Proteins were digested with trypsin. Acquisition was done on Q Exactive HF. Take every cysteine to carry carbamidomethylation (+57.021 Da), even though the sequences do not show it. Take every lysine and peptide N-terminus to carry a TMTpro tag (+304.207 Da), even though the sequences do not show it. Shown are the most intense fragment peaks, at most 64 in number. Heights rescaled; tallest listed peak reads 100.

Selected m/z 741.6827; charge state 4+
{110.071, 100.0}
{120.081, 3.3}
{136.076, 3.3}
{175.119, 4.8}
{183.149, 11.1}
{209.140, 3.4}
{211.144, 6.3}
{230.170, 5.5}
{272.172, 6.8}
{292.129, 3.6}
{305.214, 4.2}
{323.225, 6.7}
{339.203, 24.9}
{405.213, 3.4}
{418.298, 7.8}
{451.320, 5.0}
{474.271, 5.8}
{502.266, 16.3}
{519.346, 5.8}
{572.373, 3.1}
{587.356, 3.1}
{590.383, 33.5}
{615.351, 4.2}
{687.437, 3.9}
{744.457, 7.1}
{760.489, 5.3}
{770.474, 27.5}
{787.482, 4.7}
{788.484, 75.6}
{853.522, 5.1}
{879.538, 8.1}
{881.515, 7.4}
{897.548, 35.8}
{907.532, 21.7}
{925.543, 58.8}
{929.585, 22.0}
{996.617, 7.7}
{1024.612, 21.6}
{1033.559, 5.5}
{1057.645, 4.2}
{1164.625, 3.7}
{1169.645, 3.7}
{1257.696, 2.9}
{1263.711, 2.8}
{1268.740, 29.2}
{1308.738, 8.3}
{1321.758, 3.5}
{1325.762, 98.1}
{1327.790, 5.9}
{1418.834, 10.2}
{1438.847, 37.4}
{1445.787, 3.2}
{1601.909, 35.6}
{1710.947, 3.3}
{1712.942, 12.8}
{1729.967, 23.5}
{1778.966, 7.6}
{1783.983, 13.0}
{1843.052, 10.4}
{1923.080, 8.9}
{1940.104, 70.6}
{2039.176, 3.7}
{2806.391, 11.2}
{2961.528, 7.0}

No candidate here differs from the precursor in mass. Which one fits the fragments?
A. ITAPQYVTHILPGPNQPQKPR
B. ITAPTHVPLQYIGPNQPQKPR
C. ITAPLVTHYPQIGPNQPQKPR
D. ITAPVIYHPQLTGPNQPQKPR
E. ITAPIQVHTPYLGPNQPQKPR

B = ITAPTHVPLQYIGPNQPQKPR.

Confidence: 0.99
Assignments: 110.07 [Imm-H]; 136.08 [Imm-Y]; 175.12 [y1]; 183.15 [internal PL-CO]; 211.14 [internal PL]; 272.17 [y2]; 292.13 [internal QY]; 305.21 [tag ion]; 339.20 [internal PLQ]; 405.21 [internal LQY]; 418.30 [b1]; 502.27 [internal PLQY]; 519.35 [b2]; 572.37 [b3-H2O]; 590.38 [b3]; 615.35 [internal PLQYI]; 687.44 [b4]; 760.49 [a5]; 770.47 [b5-H2O]; 788.48 [b5]; 897.55 [a6]; 907.53 [b6-H2O]; 925.54 [b6]; 929.59 [y5]; 996.62 [a7]; 1024.61 [b7]; 1057.65 [y6]; 1268.74 [y8]; 1308.74 [y9-NH3]; 1325.76 [y9]; 1438.85 [y10]; 1601.91 [y11]; 1712.94 [y12-NH3]; 1729.97 [y12]; 1843.05 [y13]; 1923.08 [y14-NH3]; 1940.10 [y14]; 2039.18 [y15]